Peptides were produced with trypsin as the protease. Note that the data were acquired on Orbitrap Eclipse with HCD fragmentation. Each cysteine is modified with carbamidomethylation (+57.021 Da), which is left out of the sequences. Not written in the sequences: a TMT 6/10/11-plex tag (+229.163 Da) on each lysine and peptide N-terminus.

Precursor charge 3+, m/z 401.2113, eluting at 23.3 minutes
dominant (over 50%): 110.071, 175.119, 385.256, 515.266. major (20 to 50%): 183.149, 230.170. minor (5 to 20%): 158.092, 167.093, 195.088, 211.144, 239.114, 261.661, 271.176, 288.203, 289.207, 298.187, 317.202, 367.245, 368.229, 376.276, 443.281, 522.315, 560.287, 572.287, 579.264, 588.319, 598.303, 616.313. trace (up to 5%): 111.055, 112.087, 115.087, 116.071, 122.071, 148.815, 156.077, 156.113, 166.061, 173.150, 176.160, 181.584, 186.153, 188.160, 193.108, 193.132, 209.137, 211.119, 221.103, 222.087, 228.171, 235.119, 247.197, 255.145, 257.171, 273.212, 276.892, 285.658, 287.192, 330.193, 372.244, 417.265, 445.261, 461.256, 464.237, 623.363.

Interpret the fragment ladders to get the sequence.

The neutral mass calculated from the precursor m/z 401.2113 and charge 3+ is 1200.612 Da.

The y series goes from the C-terminus, and its starting value is water plus a proton (19.018):
y1 175.119: +156.101 = R
y2 288.203: +113.084 = L/I
y3 385.256: +97.053 = P
y4 522.315: +137.059 = H
y5 623.363: +101.048 = T
The gap from the last y ion to the whole peptide (MH+) is 578.26, which corresponds to an unread stretch

Starting from a proton (1.007), the b series reads from the N-terminus:
b1 317.202: +316.195 = S with the terminal +229.16
b2 464.237: +147.035 = M(+15.99)
b3 579.264: +115.027 = D

The matching sequence is SM[+15.9949]DTHPIR, which has a calculated mass of 1200.612 Da. Telling L from I takes more than these masses.

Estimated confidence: 99%
Assigned peaks:
175.119	y1+
288.203	y2+
385.256	y3+
193.132	y3++
522.315	y4+
261.661	y4++
623.363	y5+
317.202	b1+
464.237	b2+
579.264	b3+
158.092	y1-NH3+
271.176	y2-NH3+
367.245	y3-H2O+
368.229	y3-NH3+
515.266	b3-CH4SO+
616.313	b4-CH4SO+
289.207	a1+
183.149	int PI-CO
211.119	int TH-CO
211.144	int PI
221.103	int TH-H2O
235.119	int HP
239.114	int TH
110.071	imm(H)
112.087	imm(R-NH3)
230.170	whole tag